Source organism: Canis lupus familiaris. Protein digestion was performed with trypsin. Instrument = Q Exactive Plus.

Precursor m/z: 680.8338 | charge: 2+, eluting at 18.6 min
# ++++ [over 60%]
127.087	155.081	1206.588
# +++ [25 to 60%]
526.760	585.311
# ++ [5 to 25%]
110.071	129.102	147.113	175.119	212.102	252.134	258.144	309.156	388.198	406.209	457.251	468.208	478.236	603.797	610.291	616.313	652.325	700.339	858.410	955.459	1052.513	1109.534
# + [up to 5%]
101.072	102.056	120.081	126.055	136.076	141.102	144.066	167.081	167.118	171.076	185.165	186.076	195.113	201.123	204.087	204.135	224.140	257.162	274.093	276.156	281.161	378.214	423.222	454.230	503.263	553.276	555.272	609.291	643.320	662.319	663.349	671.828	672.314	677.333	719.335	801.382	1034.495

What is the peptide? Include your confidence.
GPPGPPGTN[Deamidated]GAPGQR
P(correct): 99%

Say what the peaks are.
[(127.087, "a2"), (155.081, "b2"), (1206.588, "y13"), (585.311, "y6"), (526.760, "y11^2"), (1109.534, "y12"), (955.459, "y10"), (652.325, "y14^2"), (1052.513, "y11"), (309.156, "b4"), (478.236, "y10^2"), (252.134, "b3"), (457.251, "y4"), (700.339, "y7"), (175.119, "y1"), (388.198, "b5-H2O"), (406.209, "b5"), (603.797, "y13^2"), (468.208, "internal PPGTN[Deamidated]"), (858.410, "y9"), (281.161, "a4"), (1034.495, "y11-H2O"), (195.113, "internal PP"), (801.382, "y8"), (671.828, "precursor-H2O^2"), (101.072, "imm Q"), (503.263, "b6"), (167.118, "internal PP-CO"), (672.314, "precursor-NH3^2"), (378.214, "a5"), (555.272, "y12^2"), (224.140, "a3"), (643.320, "b8-H2O")]

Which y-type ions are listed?
y1, y4, y6, y7, y8, y9, y10, y11, y12, y13 and y14.

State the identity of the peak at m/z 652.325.
Peak at m/z 652.325, assigned y14^2: the last 14 residues (PPGPPGTNGAPGQR), charge 2+.

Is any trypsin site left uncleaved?
No, none.

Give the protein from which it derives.
Collagen type III alpha 1 chain (COL3A1, A0A8C0MYN9), residues 414 to 428.